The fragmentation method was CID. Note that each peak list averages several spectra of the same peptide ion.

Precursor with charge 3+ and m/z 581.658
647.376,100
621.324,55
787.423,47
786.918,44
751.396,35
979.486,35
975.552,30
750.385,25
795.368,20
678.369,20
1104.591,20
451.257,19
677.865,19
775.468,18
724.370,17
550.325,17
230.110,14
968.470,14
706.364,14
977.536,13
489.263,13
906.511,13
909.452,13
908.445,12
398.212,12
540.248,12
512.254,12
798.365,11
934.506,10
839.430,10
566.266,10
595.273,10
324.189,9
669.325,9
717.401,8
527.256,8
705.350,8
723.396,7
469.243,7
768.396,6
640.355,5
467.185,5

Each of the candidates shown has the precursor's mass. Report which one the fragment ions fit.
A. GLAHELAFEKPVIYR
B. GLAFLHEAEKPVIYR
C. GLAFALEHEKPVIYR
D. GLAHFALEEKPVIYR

B; GLAFLHEAEKPVIYR. How many b and y ions match? 10 for A, 14 for B, 10 for C and 9 for D.

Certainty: 99%
What each peak is:
324.189: y5++
398.212: internal-FLH
451.257: y3
467.185: internal-HEAE
469.243: internal-AFLH
527.256: internal-FLHE
550.325: y4
621.324: y10++
647.376: y5
677.865: y11++
678.369: y11++ M+1
750.385: b7-H2O
751.396: y12++
768.396: b7
775.468: y6
786.918: y13++
787.423: y13++ M+1
839.430: b8
968.470: b9
975.552: y8
1104.591: y9